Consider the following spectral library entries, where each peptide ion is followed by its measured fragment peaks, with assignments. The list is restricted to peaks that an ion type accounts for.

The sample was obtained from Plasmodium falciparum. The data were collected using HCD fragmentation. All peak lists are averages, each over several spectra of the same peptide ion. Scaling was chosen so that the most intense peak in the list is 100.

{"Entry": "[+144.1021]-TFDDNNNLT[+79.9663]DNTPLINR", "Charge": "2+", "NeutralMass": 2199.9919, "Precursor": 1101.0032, "msms": [[1025.542, 20, "y_9-H3PO4"], [965.410, 24, "b_7"], [942.504, 26, "y_8"], [851.372, 23, "b_6"], [827.478, 100, "y_7"], [737.326, 27, "b_5"], [623.283, 64, "b_4"], [612.385, 87, "y_5"], [508.255, 93, "b_3"], [402.248, 32, "y_3"], [289.163, 38, "y_2"], [272.137, 24, "y_2-NH3"], [246.158, 49, "b_1"], [230.078, 24, "int(DN)"], [229.094, 61, "int(NN)"], [228.135, 26, "int(NL)"], [218.162, 48, "a_1"], [216.099, 22, "int(NT)"], [211.145, 28, "int(PL)"], [202.083, 20, "int(DN-CO)"], [200.140, 19, "int(NL-CO)"], [183.150, 23, "int(PL-CO)"], [175.120, 57, "y_1"], [145.109, 53, "tag ion"]]}
Estimated confidence: 0.95

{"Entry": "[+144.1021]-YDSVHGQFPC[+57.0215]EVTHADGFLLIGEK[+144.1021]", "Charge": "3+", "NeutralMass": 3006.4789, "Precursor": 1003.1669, "msms": [[1206.689, 24, "y_10"], [1135.652, 24, "y_9"], [1078.510, 31, "b_8"], [1050.516, 10, "a_8"], [1020.624, 32, "y_8"], [965.501, 13, "y_16++"], [931.442, 35, "b_7"], [816.534, 19, "y_6"], [803.383, 14, "b_6"], [746.361, 29, "b_5"], [732.822, 19, "b_11++"], [718.367, 14, "a_5"], [703.450, 34, "y_5"], [672.378, 13, "y_11++"], [609.302, 37, "b_4"], [591.292, 47, "b_4-H2O"], [590.365, 53, "y_4"], [581.308, 18, "a_4"], [539.759, 16, "b_8++"], [510.233, 39, "b_3"], [492.223, 29, "b_3-H2O"], [486.203, 13, "int(PC[+57.0215]EV)"], [477.280, 100, "y_3"], [470.216, 10, "int(HGQF)"], [466.224, 19, "b_7++"], [423.201, 32, "b_2"], [420.259, 18, "y_2"], [387.134, 25, "int(PC[+57.0215]E)"], [308.174, 10, "b_1"], [291.216, 88, "y_1"], [258.091, 15, "int(PC[+57.0215])"], [239.115, 11, "int(TH)"], [209.104, 10, "int(HA)"], [195.088, 10, "int(HG)"], [145.108, 26, "tag ion"], [136.076, 25, "imm Y"], [110.072, 57, "imm H"]]}
Estimated confidence: 0.99